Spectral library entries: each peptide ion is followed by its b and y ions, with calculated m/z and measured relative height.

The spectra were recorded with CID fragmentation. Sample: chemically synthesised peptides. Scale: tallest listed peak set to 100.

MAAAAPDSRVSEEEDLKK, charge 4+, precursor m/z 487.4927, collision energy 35
203.085, 7 <b2>; 274.122, 4 <b3>; 316.684, 1 <y5^2>; 345.159, 2 <b4>; 381.206, 1 <y6^2>; 388.292, 2 <y3>; 416.196, 7 <b5>; 440.565, 52 <y11^3>;
478.907, 15 <y12^3>; 511.258, 23 <y13^3>; 529.258, 1 <b11^2>; 534.937, 18 <y14^3>; 538.777, 2 <y9^2>; 558.616, 22 <y15^3>; 582.295, 100 <y16^3>; 593.780, 1 <b12^2>;
600.953, 2 <b17^3>; 605.974, 52 <y17^3>; 616.828, 1 <y10^2>; 628.276, 5 <b7>; 658.301, 1 <b13^2>; 660.344, 2 <y11^2>; 717.857, 1 <y12^2>; 766.384, 13 <y13^2>;
801.902, 8 <y14^2>; 837.421, 5 <y15^2>

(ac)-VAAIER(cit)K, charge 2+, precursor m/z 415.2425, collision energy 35
147.113, 7 <y1>; 213.123, 17 <b2>; 284.160, 34 <b3>; 304.198, 4 <y2>; 309.184, 6 <y5^2>; 342.190, 3 <b6^2>; 344.703, 44 <y6^2>; 397.245, 100 <b4>;
433.241, 34 <y3>; 526.287, 7 <b5>; 546.325, 30 <y4>; 617.362, 21 <y5>; 683.372, 7 <b6>; 688.399, 19 <y6>

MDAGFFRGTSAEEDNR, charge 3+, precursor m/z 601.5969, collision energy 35
247.075, 13 <b2>; 289.162, 11 <y2>; 318.112, 7 <b3>; 331.641, 1 <y5^2>; 367.159, 2 <y6^2>; 375.133, 2 <b4>; 404.189, 4 <y3>; 410.675, 3 <y7^2>;
413.189, 3 <b7^2>; 489.710, 2 <y9^2>; 492.224, 4 <b9^2>; 522.202, 5 <b5>; 533.231, 10 <y4>; 535.740, 4 <b10^2>; 567.760, 6 <y10^2>; 571.258, 9 <b11^2>;
635.780, 4 <b12^2>; 641.295, 17 <y11^2>; 662.274, 9 <y5>; 669.270, 1 <b6>; 714.829, 13 <y12^2>; 733.311, 7 <y6>; 743.339, 43 <y13^2>; 757.814, 6 <b14^2>;
778.858, 100 <y14^2>; 814.836, 9 <b15^2>; 820.343, 6 <y7>; 825.371, 2 <b7>; 836.372, 60 <y15^2>; 978.412, 1 <y9>; 983.440, 2 <b9>

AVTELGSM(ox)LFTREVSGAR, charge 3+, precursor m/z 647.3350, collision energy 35
272.160, 4 <b3>; 303.178, 8 <y3>; 387.714, 8 <y7^2>; 390.210, 38 <y4>; 401.203, 5 <b4>; 438.238, 18 <y8^2>; 489.278, 11 <y5>; 511.773, 11 <y9^2>;
514.287, 25 <b5>; 568.315, 5 <y10^2>; 571.309, 6 <b6>; 618.321, 6 <y6>; 641.832, 14 <y11^2>; 658.341, 1 <b7>; 661.842, 7 <b12^2>; 685.348, 17 <y12^2>;
713.859, 92 <y13^2>; 726.364, 40 <b13^2>; 770.401, 58 <y14^2>; 775.898, 38 <b14^2>; 805.376, 3 <b8>; 819.414, 24 <b15^2>; 834.922, 28 <y15^2>; 847.925, 2 <b16^2>;
885.446, 100 <y16^2>; 918.460, 6 <b9>; 1065.529, 6 <b10>; 1166.576, 3 <b11>